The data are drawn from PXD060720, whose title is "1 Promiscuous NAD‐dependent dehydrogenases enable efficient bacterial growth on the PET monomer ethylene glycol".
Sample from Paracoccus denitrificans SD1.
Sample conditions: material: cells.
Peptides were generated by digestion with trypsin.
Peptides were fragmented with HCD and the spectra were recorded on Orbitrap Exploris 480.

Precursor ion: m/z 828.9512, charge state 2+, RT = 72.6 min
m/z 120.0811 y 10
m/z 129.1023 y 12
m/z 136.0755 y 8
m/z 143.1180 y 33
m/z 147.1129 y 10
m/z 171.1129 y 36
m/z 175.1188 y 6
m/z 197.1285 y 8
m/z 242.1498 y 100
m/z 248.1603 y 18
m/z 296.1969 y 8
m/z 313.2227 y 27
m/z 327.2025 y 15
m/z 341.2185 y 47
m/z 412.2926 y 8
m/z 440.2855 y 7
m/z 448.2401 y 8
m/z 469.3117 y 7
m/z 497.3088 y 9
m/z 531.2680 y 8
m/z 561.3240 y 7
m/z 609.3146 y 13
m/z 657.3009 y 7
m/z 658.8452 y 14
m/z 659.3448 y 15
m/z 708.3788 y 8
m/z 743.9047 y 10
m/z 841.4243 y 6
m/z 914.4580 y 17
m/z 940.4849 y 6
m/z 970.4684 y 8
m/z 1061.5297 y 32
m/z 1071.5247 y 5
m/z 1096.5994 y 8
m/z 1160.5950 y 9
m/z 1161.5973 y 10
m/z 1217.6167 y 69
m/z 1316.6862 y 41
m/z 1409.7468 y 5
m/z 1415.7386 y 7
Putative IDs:
1) GIAVVGVFSHEIAETK [99%]
Modified residues: none
Formula: C75H121N19O23
Share of listed intensity explained: 89%
Bonds covered: 11 of 15
Protein match: ATP-dependent Clp protease adapter protein ClpS (clpS, A1B2V9)
Position in protein: 68-83
Taxon: Paracoccus denitrificans
Neutral mass: 1655.888 Da
Fragment ions:
m/z 120.0811 y 10 label imm F
m/z 129.1023 y 12 label y1-H2O
m/z 136.0755 y 8 label ?
m/z 143.1180 y 33 label a2
m/z 147.1129 y 10 label y1
m/z 171.1129 y 36 label b2
m/z 175.1188 y 6 label ?
m/z 197.1285 y 8 label ?
m/z 242.1498 y 100 label b3
m/z 248.1603 y 18 label y2
m/z 296.1969 y 8 label ?
m/z 313.2227 y 27 label a4
m/z 327.2025 y 15 label internal AVVG
m/z 341.2185 y 47 label b4
m/z 412.2926 y 8 label a5
m/z 440.2855 y 7 label b5
m/z 448.2401 y 8 label y4
m/z 469.3117 y 7 label a6
m/z 497.3088 y 9 label b6
m/z 531.2680 y 8 label y9^2
m/z 561.3240 y 7 label y5
m/z 609.3146 y 13 label y11^2
m/z 657.3009 y 7 label ?
m/z 658.8452 y 14 label y12^2
m/z 659.3448 y 15 label y12^2 13C
m/z 708.3788 y 8 label y13^2
m/z 743.9047 y 10 label y14^2
m/z 841.4243 y 6 label ?
m/z 914.4580 y 17 label y8
m/z 940.4849 y 6 label ?
m/z 970.4684 y 8 label ?
m/z 1061.5297 y 32 label y9
m/z 1071.5247 y 5 label ?
m/z 1096.5994 y 8 label ?
m/z 1160.5950 y 9 label y10
m/z 1161.5973 y 10 label y10 13C
m/z 1217.6167 y 69 label y11
m/z 1316.6862 y 41 label y12
m/z 1409.7468 y 5 label b14
m/z 1415.7386 y 7 label ?